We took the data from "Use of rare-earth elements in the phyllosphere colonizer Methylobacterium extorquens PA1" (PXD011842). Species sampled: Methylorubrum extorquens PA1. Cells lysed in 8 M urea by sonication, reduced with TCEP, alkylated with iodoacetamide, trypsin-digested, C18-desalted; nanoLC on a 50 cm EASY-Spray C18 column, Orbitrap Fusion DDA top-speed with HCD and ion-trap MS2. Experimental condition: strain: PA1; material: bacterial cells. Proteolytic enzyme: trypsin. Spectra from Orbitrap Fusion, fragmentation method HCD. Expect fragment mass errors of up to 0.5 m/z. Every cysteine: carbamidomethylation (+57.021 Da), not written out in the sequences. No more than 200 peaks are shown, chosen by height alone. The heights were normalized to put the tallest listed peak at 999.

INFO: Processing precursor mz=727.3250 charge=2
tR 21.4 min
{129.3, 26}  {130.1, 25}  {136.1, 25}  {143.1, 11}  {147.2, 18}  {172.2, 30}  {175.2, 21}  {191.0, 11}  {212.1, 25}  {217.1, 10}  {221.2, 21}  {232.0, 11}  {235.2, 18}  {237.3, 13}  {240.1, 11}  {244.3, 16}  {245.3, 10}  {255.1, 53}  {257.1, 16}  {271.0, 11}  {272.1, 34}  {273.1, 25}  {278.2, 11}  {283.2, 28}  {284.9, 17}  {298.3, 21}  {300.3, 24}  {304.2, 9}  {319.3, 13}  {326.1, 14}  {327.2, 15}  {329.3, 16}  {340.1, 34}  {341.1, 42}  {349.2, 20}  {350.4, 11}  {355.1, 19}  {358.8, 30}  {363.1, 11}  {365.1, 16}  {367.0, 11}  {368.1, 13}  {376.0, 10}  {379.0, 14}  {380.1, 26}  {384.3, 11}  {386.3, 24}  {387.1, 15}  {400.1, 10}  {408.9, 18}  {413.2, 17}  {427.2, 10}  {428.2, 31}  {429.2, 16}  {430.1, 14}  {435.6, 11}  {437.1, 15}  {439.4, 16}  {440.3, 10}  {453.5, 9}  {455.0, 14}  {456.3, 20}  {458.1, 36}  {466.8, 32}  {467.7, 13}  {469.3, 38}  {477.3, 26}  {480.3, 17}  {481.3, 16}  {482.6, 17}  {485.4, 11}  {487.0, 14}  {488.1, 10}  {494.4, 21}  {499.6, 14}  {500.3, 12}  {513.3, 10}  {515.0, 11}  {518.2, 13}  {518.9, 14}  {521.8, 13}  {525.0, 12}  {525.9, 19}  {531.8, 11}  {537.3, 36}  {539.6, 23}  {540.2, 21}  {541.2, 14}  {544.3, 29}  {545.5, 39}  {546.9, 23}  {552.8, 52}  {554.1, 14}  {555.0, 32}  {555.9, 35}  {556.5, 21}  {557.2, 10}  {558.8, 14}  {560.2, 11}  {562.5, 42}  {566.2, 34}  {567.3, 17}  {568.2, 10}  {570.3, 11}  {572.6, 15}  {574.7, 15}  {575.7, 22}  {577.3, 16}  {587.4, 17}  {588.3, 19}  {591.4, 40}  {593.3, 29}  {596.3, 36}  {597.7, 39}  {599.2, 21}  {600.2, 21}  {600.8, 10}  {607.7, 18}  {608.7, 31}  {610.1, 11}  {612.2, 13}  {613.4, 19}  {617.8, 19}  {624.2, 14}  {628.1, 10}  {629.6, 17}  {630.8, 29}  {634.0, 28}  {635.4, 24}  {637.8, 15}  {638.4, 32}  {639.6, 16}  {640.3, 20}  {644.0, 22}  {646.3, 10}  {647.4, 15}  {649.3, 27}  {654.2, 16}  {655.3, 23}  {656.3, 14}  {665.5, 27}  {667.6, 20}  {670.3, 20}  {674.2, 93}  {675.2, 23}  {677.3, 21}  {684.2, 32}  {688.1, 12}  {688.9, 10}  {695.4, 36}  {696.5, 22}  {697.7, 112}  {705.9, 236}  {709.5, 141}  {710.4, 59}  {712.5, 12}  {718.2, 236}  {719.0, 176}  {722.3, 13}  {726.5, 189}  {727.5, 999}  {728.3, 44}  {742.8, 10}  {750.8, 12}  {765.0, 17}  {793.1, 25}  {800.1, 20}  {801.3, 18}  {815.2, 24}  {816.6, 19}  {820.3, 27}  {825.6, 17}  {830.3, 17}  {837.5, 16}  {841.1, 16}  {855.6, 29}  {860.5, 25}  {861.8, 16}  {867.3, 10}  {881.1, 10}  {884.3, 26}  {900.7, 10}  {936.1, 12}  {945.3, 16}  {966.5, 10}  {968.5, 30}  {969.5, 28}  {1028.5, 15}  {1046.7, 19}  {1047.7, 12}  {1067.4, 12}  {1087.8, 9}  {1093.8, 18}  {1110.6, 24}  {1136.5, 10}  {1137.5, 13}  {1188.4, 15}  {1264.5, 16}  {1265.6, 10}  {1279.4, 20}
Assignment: [+43.0058]-AGTAGEM[+15.9949]QKGDAMK, probability 65%; else [+43.0058]-AGTAGEMQKGDAM[+15.9949]K, probability 20%
Source protein: Lipoprotein (KEC54_19145, A0AAX3WDE1)
Organism: Methylorubrum extorquens
Observed mass: 1452.635 Da
Ions assigned for the leading candidate: y1 = 147.2, b2 = 172.2, b3-H2O = 255.1, y2 = 278.2, b4-H2O = 326.1, y3 = 349.2, y10^2+ = 555.9, y11^2+ = 591.4, y6 = 649.3, b7 = 677.3, prec-H2O^2+ = 718.2, y10 = 1110.6, y12-H2O = 1264.5, y12-H2O isotope = 1265.6